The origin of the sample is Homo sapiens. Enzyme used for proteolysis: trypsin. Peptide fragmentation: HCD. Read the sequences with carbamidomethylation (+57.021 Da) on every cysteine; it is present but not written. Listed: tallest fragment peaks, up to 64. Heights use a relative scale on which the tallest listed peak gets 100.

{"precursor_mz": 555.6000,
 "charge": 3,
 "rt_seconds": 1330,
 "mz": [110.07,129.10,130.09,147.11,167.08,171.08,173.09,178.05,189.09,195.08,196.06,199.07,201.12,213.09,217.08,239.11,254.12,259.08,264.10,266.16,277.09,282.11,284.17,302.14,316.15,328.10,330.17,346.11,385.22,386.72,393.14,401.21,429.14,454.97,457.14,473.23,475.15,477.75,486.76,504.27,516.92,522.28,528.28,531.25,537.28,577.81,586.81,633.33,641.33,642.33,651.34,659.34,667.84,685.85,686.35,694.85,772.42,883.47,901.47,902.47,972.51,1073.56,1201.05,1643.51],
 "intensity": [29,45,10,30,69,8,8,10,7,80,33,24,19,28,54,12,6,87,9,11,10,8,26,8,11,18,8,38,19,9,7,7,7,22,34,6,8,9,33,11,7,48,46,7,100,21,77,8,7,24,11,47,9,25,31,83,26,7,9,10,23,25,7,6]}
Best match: EM(ox)SEVTAELHHTHK - secure
Mods: oxidation on M2
Formula: C69H109N21O25S
Matched intensity: 76%
Bond coverage: 12 of 13
Stretches of unproven order: E1-M2
Matched peaks:
110.07 → immonium H
129.10 → y1-H2O+
130.09 → y1-NH3+
147.11 → y1+
173.09 → internal TA
189.09 → internal SE-CO
199.07 → internal SE-H2O
201.12 → internal VT
213.09 → b2-CH4SO+
217.08 → internal SE
239.11 → internal HT
259.08 → b2-H2O+
266.16 → y2-H2O+
277.09 → b2+
284.17 → y2+
302.14 → internal TAE
316.15 → internal SEV
330.17 → y5++
346.11 → b3-H2O+
385.22 → y3+
386.72 → y6++
475.15 → b4-H2O+
477.75 → y8-H2O++
486.76 → y8++
504.27 → y4-H2O+
522.28 → y4+
528.28 → y9-H2O++
537.28 → y9++
577.81 → y10-H2O++
586.81 → y10++
641.33 → y5-H2O+
642.33 → y11-H2O++
651.34 → y11++
659.34 → y5+
685.85 → y12-H2O++
686.35 → y12-H2O++ M+1
694.85 → y12++
772.42 → y6+
901.47 → y7+
902.47 → y7+ M+1
972.51 → y8+
1073.56 → y9+